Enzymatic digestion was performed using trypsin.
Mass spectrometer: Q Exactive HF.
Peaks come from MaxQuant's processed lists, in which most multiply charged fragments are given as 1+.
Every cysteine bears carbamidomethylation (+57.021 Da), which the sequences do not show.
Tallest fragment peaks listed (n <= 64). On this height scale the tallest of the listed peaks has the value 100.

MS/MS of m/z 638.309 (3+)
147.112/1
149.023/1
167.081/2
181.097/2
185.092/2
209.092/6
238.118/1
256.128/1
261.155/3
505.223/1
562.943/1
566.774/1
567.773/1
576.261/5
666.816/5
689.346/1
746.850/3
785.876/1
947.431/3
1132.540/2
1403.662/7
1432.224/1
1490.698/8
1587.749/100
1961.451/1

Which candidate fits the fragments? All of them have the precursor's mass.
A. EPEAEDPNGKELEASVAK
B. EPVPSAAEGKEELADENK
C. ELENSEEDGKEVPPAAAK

Best fit: B
Looking at matched b and y ions, we get 1 for A, 12 for B and 1 for C.

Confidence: firm
Ions assigned: 147.112 (y1) | 167.081 (internal PS-H2O) | 185.092 (internal PS) | 209.092 (b2-H2O) | 238.118 (internal PSA-H2O) | 256.128 (internal PSA) | 261.155 (y2) | 505.223 (y4) | 562.943 (y16+++) | 566.774 (y10++) | 576.261 (y5) | 666.816 (y12++) | 689.346 (y6) | 947.431 (y8) | 1132.540 (y10) | 1403.662 (y13) | 1490.698 (y14) | 1587.749 (y15)